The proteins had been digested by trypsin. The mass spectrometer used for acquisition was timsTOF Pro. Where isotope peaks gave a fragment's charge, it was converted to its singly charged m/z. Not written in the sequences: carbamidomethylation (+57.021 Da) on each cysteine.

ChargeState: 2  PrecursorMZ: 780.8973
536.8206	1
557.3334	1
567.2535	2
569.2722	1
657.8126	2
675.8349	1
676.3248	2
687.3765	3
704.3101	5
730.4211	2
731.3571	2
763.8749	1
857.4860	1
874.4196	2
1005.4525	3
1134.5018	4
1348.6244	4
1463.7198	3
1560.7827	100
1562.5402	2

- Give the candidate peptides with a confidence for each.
  VLK(hib)EMAVHNYDR
Match probability: 0.90

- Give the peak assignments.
  567.2535 y4, 687.3765 b5, 704.3101 y5, 731.3571 y11 2+, 857.4860 b7, 874.4196 y7, 1005.4525 y8, 1134.5018 y9, 1348.6244 y10, 1560.7827 p

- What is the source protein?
  Microsomal triglyceride transfer protein large subunit (Mttp, O08601), residues 595 to 606.

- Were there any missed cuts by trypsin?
  No site was missed.